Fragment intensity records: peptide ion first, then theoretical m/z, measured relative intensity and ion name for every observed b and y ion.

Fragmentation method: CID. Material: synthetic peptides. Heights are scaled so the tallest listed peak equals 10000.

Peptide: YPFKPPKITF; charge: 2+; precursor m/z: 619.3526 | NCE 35
261.123:1140 <b2>
267.134:1643 <y2>
303.186:133 <y5(2+)>
317.173:21 <b5(2+)>
351.713:82 <y6(2+)>
380.218:252 <y3>
408.192:1625 <b3>
415.760:239 <y7(2+)>
429.747:412 <b7(2+)>
486.289:1382 <b8(2+)>
489.295:630 <y8(2+)>
508.313:265 <y4>
536.287:8643 <b4>
536.813:8643 <b9(2+)>
537.821:5991 <y9(2+)>
605.366:582 <y5>
633.340:123 <b5>
702.419:10000 <y6>
730.392:80 <b6>
830.513:1840 <y7>
858.487:958 <b7>
971.571:2147 <b8>
977.582:2019 <y8>
1072.619:383 <b9>
1074.635:313 <y9>

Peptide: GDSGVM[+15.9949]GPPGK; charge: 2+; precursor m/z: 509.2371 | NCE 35
147.113:509 <y1>
173.056:293 <b2>
204.134:839 <y2>
228.134:469 <y5(2+)>
260.088:803 <b3>
301.187:3101 <y3>
317.109:1500 <b4>
351.186:888 <y7(2+)>
379.697:2327 <y8(2+)>
398.240:7251 <y4>
416.178:3833 <b5>
423.213:6777 <y9(2+)>
455.261:8145 <y5>
480.726:972 <y10(2+)>
563.213:2566 <b6>
602.297:10000 <y6>
620.234:2361 <b7>
701.365:2280 <y7>
717.287:1443 <b8>
758.387:2153 <y8>
814.340:1296 <b9>
845.419:716 <y9>
871.361:995 <b10>
960.445:67 <y10>

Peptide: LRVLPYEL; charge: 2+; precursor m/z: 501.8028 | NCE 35
261.145:626 <y2>
270.192:196 <b2>
290.202:89 <b5(2+)>
369.261:108 <b3>
371.734:417 <b6(2+)>
424.208:479 <y3>
436.255:10000 <b7(2+)>
445.261:175 <y7(2+)>
482.345:5010 <b4>
521.261:3752 <y4>
579.398:143 <b5>
634.345:79 <y5>
733.413:180 <y6>
742.461:1707 <b6>
871.504:4089 <b7>
889.514:30 <y7>

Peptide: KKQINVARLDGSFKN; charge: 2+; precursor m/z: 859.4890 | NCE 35
257.197:104 <b2>
261.156:197 <y2>
385.256:144 <b3>
408.224:161 <y3>
495.256:121 <y4>
498.340:202 <b4>
504.267:35 <y9(2+)>
552.278:1506 <y5>
583.854:792 <b10(2+)>
610.823:203 <y11(2+)>
612.365:324 <b11(2+)>
612.383:324 <b5>
667.305:334 <y6>
667.365:334 <y12(2+)>
711.451:579 <b6>
729.415:2732 <b13(2+)>
731.394:1240 <y13(2+)>
780.389:311 <y7>
782.488:309 <b7>
793.462:10000 <b14(2+)>
795.442:2898 <y14(2+)>
936.490:293 <y8>
938.589:445 <b8>
1007.527:484 <y9>
1051.673:252 <b9>
1106.595:237 <y10>
1166.700:3647 <b10>
1220.638:562 <y11>
1223.722:193 <b11>
1310.754:245 <b12>
1333.722:470 <y12>
1457.822:316 <b13>
1461.781:175 <y13>

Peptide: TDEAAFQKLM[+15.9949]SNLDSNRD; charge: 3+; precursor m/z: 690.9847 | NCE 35
217.082:1528 <b2>
246.114:129 <y4(2+)>
290.146:112 <y2>
346.124:1698 <b3>
360.170:279 <y6(2+)>
404.189:834 <y3>
417.162:2803 <b4>
417.191:2803 <y7(2+)>
446.214:381 <b8(2+)>
488.199:3364 <b5>
491.221:3586 <y4>
502.756:1122 <b9(2+)>
534.225:1211 <y9(2+)>
576.274:2322 <b10(2+)>
606.248:10000 <y5>
619.790:2598 <b11(2+)>
635.267:4490 <b6>
654.814:3130 <y11(2+)>
676.811:3933 <b12(2+)>
718.844:1143 <y12(2+)>
719.332:9556 <y6>
733.353:4875 <b13(2+)>
763.326:1495 <b7>
790.867:1185 <b14(2+)>
833.375:1265 <y7>
834.383:1991 <b15(2+)>
863.415:4407 <y15(2+)>
891.404:928 <b16(2+)>
891.421:928 <b8>
920.407:5356 <y8>
927.936:477 <y16(2+)>
1004.505:771 <b9>
1067.442:382 <y9>
1151.540:576 <b10>
1180.526:233 <y10>
1238.572:32 <b11>
1436.680:20 <y12>

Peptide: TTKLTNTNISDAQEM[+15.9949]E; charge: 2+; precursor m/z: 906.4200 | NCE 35
295.096:1094 <y2>
331.198:227 <b3>
424.138:1185 <y3>
444.282:945 <b4>
494.277:22 <b9(2+)>
537.793:10 <b10(2+)>
545.329:1057 <b5>
552.197:1096 <y4>
595.307:59 <b11(2+)>
623.234:2004 <y5>
659.372:1161 <b6>
694.854:37 <b13(2+)>
738.261:1348 <y6>
759.376:490 <b14(2+)>
760.420:1328 <b7>
805.372:1171 <y14(2+)>
825.293:10000 <y7>
832.893:2480 <b15(2+)>
855.896:133 <y15(2+)>
874.463:5322 <b8>
938.377:1860 <y8>
987.547:7798 <b9>
1052.420:2224 <y9>
1074.579:2015 <b10>
1153.468:1759 <y10>
1189.606:3101 <b11>
1260.643:2181 <b12>
1267.511:1643 <y11>
1368.558:1161 <y12>
1388.702:2612 <b13>
1481.642:865 <y13>
1517.744:2057 <b14>
1609.737:115 <y14>

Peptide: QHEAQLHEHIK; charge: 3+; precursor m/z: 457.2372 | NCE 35
147.113:1176 <y1>
199.132:119 <y3(2+)>
260.197:1172 <y2>
266.125:284 <b2>
332.182:1270 <y5(2+)>
388.724:388 <y6(2+)>
395.167:556 <b3>
397.256:1179 <y3>
422.707:626 <b7(2+)>
487.228:181 <b8(2+)>
488.272:4402 <y8(2+)>
526.298:1954 <y4>
552.793:10000 <y9(2+)>
555.757:997 <b9(2+)>
594.263:368 <b5>
612.299:6348 <b10(2+)>
621.323:2041 <y10(2+)>
663.357:1232 <y5>
707.347:47 <b6>
776.441:365 <y6>
844.406:51 <b7>